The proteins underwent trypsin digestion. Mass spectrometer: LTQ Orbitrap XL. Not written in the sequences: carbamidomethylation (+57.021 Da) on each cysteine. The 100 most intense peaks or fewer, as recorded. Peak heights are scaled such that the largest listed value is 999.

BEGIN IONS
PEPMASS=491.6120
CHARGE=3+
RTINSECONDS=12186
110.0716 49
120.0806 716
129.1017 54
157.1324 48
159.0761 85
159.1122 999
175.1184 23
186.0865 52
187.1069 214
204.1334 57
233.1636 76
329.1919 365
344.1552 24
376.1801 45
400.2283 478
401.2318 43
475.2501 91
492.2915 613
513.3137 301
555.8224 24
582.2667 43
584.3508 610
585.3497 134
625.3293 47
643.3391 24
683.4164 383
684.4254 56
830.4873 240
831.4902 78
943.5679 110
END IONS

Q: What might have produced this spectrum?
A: SVSAGQLFVALAGPR (confidence 99%)

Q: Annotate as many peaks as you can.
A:
- imm. F, 120.0806
- SA internal, 159.0761
- a2, 159.1122
- y1, 175.1184
- GQ internal, 186.0865
- b2, 187.1069
- y3, 329.1919
- SAGQ internal, 344.1552
- y4, 400.2283
- y4 isotope, 401.2318
- y5, 513.3137
- y6, 584.3508
- y6 isotope, 585.3497
- b7-H2O, 625.3293
- b7, 643.3391
- y7, 683.4164
- y7 isotope, 684.4254
- y8, 830.4873
- y8 isotope, 831.4902
- y9, 943.5679

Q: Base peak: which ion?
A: m/z 159.1122 is labelled a2, which refers to the first 2 residues (SV), charge 1+, minus CO.

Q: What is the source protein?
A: UDP-N-acetylmuramoyl-tripeptide--D-alanyl-D-alanine ligase (murF, Q88N80), residues 34 to 48.

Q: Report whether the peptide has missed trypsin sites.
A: Zero missed sites.

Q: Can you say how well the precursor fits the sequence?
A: m/z calculated: 491.6122. Resulting error: -0.4 ppm.